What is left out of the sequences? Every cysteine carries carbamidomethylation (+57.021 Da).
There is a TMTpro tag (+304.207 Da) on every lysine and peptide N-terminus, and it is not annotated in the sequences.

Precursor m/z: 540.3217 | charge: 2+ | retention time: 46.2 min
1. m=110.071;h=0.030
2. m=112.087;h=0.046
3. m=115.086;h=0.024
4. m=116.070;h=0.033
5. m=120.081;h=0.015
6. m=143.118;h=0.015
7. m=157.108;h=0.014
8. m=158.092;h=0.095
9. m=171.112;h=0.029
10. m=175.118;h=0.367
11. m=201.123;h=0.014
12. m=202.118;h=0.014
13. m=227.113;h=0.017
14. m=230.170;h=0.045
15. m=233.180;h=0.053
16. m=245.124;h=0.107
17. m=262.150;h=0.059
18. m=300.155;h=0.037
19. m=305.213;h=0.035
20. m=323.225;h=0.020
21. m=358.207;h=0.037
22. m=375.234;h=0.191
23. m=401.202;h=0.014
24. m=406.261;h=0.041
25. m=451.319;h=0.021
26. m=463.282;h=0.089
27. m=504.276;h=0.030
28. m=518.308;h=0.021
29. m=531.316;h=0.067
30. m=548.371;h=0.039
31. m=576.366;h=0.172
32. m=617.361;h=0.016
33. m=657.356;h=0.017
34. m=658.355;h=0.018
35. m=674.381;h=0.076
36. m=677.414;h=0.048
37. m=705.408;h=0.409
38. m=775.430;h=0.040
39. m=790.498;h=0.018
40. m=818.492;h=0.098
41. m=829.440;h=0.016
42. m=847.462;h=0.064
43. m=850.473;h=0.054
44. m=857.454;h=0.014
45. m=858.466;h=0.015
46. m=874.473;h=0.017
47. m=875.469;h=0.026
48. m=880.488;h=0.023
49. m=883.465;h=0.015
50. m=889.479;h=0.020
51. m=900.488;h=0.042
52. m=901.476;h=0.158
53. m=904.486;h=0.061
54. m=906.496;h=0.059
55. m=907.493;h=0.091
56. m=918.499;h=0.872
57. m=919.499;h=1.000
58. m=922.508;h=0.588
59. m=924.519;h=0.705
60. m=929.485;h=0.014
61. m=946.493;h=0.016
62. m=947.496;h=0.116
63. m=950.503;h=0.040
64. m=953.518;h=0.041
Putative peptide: TGLELSR
Confidence in the match: near certain
Close rivals: none
Modifications: only the fixed ones | Elemental formula: C40[13C]7H83N11[15N]2O15 | Calculated mass: 1078.6307 Da | Mass error: -1.7 ppm | Explained intensity: 32% | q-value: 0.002 | From protein: Phospholipid transfer protein (PLTP, P55058) | Residues: 127-133 | Organism: Homo sapiens | Residues whose order the peaks leave open: none
Peak labels:
imm. R-NH3 112.087
y1-H2O 157.108
y1-NH3 158.092
y1 175.118
y2-NH3 245.124
y2 262.150
int GLE 300.155
intact tag 305.213
y3-NH3 358.207
y3 375.234
b1 406.261
b2 463.282
y4 504.276
prec-H2O 2+ 531.316
a3 548.371
b3 576.366
y5 617.361
y6-NH3 657.356
y6 674.381
a4 677.414
b4 705.408
a5 790.498
b5 818.492

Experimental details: The sample derives from Homo sapiens. The proteins had been digested by trypsin. Acquisition details: instrument Orbitrap Exploris 480, fragmentation HCD.